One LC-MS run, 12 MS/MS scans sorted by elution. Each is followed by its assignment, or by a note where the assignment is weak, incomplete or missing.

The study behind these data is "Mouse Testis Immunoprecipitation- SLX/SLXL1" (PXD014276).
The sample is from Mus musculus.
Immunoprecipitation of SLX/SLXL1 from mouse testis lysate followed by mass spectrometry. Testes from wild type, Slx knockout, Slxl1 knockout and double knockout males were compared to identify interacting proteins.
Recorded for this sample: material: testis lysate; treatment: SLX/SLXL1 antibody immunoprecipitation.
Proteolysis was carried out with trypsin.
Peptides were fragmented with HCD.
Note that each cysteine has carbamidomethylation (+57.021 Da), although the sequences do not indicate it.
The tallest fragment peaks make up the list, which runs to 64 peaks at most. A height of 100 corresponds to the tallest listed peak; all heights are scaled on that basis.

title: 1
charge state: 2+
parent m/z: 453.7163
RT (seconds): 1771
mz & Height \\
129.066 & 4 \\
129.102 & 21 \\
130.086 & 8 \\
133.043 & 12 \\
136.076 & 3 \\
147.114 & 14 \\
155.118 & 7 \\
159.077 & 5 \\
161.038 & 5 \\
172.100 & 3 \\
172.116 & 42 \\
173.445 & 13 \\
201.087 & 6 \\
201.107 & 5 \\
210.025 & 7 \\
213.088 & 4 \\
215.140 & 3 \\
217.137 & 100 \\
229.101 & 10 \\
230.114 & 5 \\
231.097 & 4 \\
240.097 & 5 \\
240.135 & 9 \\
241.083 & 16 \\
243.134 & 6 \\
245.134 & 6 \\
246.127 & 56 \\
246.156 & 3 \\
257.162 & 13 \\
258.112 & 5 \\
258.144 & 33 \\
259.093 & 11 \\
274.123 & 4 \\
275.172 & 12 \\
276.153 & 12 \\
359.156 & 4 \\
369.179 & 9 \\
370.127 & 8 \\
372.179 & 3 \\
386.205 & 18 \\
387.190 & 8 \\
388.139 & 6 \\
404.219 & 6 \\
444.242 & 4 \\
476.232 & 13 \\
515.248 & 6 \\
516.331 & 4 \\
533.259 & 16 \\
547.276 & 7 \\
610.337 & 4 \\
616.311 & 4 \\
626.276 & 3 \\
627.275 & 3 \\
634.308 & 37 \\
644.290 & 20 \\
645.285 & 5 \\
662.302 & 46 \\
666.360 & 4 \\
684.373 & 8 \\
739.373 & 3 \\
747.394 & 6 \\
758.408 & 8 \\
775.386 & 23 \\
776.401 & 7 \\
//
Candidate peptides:
1. MIEEEQK 0.99
Molecular formula: C37H63N9O15S
Backbone bonds with an ion: 6 of 6
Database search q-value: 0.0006
Fragment matches: y_1-H2O = 129.102, y_1-NH3 = 130.086, y_1 = 147.114, internal-IE-CO = 215.140, a_2 = 217.137, internal-EQ-CO = 230.114, internal-EE-CO = 231.097, internal-EQ-H2O = 240.097, internal-EE-H2O = 241.083, internal-IE = 243.134, b_2 = 245.134, y_2-H2O = 257.162, internal-EQ = 258.112, y_2-NH3 = 258.144, internal-EE = 259.093, y_2 = 275.172, internal-EEE-H2O = 370.127, internal-IEE = 372.179, y_3-H2O = 386.205, y_3-NH3 = 387.190, internal-EEE = 388.139, y_3 = 404.219, y_4-H2O = 515.248, y_4 = 533.259, y_5-H2O = 644.290, y_5 = 662.302, y_6 = 775.386

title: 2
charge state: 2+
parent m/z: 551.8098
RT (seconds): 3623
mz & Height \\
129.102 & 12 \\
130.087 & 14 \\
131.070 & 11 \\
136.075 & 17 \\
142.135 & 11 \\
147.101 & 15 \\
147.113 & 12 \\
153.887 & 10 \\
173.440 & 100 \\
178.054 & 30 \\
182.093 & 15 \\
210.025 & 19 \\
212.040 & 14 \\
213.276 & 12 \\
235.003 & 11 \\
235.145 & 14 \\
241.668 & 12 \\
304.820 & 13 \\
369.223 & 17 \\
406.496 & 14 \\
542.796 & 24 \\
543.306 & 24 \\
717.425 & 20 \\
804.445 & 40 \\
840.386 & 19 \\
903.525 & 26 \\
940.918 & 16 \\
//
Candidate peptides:
1. QAVSDLQTLK 0.90
Molecular formula: C47H83N13O17
Backbone bonds with an ion: 4 of 9
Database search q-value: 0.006
Fragment matches: y_1-H2O = 129.102, y_1-NH3 = 130.087, y_1 = 147.113, b_2-H2O = 182.093, precursor-H2O²⁺ = 542.796, precursor-NH3²⁺ = 543.306, y_6 = 717.425, y_7 = 804.445, y_8 = 903.525

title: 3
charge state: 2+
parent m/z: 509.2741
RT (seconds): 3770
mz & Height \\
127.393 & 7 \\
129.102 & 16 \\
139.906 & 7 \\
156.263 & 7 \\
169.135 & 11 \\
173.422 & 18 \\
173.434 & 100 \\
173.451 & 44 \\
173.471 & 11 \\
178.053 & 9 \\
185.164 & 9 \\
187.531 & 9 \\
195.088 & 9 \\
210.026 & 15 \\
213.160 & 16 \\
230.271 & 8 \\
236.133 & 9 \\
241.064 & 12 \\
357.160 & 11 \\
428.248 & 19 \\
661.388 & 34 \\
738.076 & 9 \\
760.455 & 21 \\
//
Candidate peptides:
1. CPVSINLSK 0.90
Molecular formula: C43H76N12O14S
Backbone bonds with an ion: 2 of 8
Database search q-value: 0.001
Fragment matches: y_1-H2O = 129.102, b_3 = 357.160, y_6 = 661.388, y_7 = 760.455

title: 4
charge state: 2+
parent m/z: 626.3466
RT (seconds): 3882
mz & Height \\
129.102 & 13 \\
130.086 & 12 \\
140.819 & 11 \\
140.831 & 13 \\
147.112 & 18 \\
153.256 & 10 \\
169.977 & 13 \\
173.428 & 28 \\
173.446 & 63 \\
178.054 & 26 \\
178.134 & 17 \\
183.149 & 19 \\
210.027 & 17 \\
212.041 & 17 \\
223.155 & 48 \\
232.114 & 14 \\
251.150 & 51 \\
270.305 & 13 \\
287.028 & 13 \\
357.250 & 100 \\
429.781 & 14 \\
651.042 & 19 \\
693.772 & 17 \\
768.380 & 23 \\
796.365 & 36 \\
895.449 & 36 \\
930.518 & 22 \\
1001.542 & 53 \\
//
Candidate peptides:
1. HLASSGGWVPIK 0.90
Molecular formula: C58H90N16O15
Backbone bonds with an ion: 5 of 11
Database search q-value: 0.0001
Fragment matches: y_1-H2O = 129.102, y_1-NH3 = 130.086, y_1 = 147.112, a_2 = 223.155, b_2 = 251.150, y_3 = 357.250, a_8 = 768.380, b_8 = 796.365, b_9 = 895.449, y_9 = 930.518, y_10 = 1001.542

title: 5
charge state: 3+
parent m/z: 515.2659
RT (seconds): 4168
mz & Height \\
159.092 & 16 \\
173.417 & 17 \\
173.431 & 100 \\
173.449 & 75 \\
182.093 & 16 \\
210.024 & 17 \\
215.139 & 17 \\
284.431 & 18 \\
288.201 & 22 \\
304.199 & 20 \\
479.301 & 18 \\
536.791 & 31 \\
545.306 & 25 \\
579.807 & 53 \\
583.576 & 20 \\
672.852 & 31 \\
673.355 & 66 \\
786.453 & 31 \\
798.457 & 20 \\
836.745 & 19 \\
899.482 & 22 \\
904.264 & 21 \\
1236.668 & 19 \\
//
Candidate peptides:
1. QAWSCLQRPEIR 0.90
Molecular formula: C66H106N22O19S
Backbone bonds with an ion: 4 of 11
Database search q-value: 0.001
Fragment matches: imm. W = 159.092, b_2-H2O = 182.093, y_2 = 288.201, y_9²⁺ = 579.807, y_10²⁺ = 672.852, y_6 = 798.457

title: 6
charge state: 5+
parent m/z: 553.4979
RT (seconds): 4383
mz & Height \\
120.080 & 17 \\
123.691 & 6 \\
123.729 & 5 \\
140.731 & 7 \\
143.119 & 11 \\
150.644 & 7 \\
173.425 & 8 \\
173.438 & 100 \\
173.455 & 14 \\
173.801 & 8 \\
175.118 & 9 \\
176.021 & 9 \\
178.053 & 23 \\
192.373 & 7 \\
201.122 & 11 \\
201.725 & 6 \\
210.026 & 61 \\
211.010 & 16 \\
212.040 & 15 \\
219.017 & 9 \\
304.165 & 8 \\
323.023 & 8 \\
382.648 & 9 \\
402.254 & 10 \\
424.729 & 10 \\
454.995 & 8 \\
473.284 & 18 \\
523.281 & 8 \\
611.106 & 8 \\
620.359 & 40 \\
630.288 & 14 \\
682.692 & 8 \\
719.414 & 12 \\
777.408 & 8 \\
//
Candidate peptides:
1. GLHTLHSANIIHGSLHQNNVFALNR 0.60
2. something else 0.40
Fragment matches: imm. F = 120.080, a_2 = 143.119, y_1 = 175.118, y_3 = 402.254, y_4 = 473.284, y_5 = 620.359, y_6 = 719.414

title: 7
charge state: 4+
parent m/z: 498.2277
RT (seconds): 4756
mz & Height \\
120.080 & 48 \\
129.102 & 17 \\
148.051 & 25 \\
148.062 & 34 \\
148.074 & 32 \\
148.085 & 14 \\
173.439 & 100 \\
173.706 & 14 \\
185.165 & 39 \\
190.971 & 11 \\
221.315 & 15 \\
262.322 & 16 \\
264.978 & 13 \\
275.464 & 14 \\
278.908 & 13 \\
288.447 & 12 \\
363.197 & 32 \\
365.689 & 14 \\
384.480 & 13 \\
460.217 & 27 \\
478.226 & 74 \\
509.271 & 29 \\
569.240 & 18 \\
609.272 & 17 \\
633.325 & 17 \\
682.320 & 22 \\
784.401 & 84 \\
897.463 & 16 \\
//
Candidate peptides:
1. KEDIFKDNFDEMDTSR 0.90
Molecular formula: C84H128N22O32S
Backbone bonds with an ion: 4 of 15
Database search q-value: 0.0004
Fragment matches: imm. F = 120.080, y_3 = 363.197, y_4-H2O = 460.217, y_4 = 478.226, y_5 = 609.272, b_5 = 633.325, b_11-H2O²⁺ = 682.320

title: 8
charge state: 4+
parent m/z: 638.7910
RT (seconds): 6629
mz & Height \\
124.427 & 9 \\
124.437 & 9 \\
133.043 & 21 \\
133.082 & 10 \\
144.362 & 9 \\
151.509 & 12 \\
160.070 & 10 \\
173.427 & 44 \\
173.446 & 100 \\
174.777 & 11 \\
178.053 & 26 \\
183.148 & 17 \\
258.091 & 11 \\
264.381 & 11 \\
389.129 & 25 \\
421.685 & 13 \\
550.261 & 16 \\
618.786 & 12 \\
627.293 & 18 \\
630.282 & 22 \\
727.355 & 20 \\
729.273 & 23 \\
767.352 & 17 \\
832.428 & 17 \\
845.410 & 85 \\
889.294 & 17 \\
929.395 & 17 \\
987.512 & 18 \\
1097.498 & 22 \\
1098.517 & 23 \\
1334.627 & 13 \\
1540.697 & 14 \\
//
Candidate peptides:
1. MPCPQDCPISLHELMIHCWK 0.90
Molecular formula: C110H170N30O30S5
Backbone bonds with an ion: 6 of 19
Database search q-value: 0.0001
Fragment matches: imm. C(cam) = 133.043, b_3 = 389.129, y_8-NH3²⁺ = 550.261, y_9-NH3²⁺ = 618.786, y_9²⁺ = 627.293, y_4 = 630.282, y_11²⁺ = 727.355, b_6 = 729.273, y_13²⁺ = 832.428, b_7 = 889.294, y_8-H2O = 1098.517

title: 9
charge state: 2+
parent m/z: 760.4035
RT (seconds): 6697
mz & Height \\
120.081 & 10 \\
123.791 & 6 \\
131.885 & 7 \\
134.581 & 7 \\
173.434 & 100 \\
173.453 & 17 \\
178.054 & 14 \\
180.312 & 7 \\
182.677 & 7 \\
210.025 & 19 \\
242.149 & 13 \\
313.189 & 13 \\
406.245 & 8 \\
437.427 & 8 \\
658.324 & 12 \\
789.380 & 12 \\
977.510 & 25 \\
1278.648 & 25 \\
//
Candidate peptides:
1. IQAMVVENAELFR 0.90
Molecular formula: C67H110N18O20S
Backbone bonds with an ion: 3 of 12
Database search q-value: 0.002
Fragment matches: imm. F = 120.081, b_2 = 242.149, b_3 = 313.189, y_8 = 977.510, y_11 = 1278.648

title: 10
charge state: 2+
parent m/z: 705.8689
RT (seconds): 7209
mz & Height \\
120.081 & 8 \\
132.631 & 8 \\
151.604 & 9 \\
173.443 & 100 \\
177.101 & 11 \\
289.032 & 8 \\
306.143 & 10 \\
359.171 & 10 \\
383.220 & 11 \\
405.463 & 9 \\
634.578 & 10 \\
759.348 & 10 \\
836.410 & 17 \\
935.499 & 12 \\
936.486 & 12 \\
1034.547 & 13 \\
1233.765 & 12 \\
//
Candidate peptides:
1. GFTAVVGDFGLAEK 0.90
Molecular formula: C65H99N15O20
Backbone bonds with an ion: 4 of 13
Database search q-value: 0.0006
Fragment matches: imm. F = 120.081, a_2 = 177.101, b_3 = 306.143, b_4-H2O = 359.171, y_8 = 836.410, y_9 = 935.499, y_10 = 1034.547

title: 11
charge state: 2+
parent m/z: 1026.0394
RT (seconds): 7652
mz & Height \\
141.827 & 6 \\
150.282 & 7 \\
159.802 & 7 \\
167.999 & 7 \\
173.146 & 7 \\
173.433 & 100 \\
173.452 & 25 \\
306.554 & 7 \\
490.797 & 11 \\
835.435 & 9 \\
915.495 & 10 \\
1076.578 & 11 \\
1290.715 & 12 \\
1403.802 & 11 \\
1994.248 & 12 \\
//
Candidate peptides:
1. TADTSTALTLQITGLQASMK 0.60
2. something else 0.40
Fragment matches: y_8 = 835.435, y_10 = 1076.578, y_12 = 1290.715, y_13 = 1403.802

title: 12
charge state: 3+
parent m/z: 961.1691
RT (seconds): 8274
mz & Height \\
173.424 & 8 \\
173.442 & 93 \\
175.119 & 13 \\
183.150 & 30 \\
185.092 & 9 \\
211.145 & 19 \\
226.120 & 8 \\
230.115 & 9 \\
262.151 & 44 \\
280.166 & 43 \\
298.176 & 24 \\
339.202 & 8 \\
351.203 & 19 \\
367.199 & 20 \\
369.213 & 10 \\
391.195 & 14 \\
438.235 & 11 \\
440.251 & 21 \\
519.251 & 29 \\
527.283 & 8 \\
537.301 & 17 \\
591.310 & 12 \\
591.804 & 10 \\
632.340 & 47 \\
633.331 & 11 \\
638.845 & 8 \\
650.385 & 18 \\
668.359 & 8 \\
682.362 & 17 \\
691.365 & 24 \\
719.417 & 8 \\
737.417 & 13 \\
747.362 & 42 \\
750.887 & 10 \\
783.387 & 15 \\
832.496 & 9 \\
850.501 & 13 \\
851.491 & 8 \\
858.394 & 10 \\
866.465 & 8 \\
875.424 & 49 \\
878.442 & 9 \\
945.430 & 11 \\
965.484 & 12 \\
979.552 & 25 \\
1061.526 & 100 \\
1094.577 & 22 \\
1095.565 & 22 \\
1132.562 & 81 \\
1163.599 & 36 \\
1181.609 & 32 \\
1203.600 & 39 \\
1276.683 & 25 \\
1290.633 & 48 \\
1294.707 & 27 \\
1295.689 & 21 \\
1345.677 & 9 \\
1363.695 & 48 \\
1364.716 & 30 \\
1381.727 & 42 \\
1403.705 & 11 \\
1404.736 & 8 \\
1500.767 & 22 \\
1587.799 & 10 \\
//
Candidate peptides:
1. LPTPQLSLEDSISPLSAAVSQDIQESR 0.98
Molecular formula: C123H205N33O46
Backbone bonds with an ion: 22 of 26
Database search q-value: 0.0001
Fragment matches: y_1 = 175.119, a_2 = 183.150, internal-SP = 185.092, b_2 = 211.145, internal-PQ = 226.120, internal-SAA = 230.115, y_2 = 262.151, internal-ISP-H2O = 280.166, internal-ISP = 298.176, internal-PQL = 339.202, internal-PLSA = 369.213, y_3 = 391.195, internal-TPQL = 440.251, y_4 = 519.251, b_5 = 537.301, y_5 = 632.340, b_6 = 650.385, internal-PQLSLE = 668.359, b_7-H2O = 719.417, b_7 = 737.417, y_6 = 747.362, y_14²⁺ = 750.887, b_8-H2O = 832.496, b_8 = 850.501, y_7-NH3 = 858.394, y_7 = 875.424, y_8-NH3 = 945.430, b_9 = 979.552, y_9 = 1061.526, b_10 = 1094.577, y_10 = 1132.562, b_11-H2O = 1163.599, b_11 = 1181.609, y_11 = 1203.600, b_12-H2O = 1276.683, y_12 = 1290.633, b_12 = 1294.707, b_13 = 1381.727, y_13 = 1403.705, y_14 = 1500.767, y_15 = 1587.799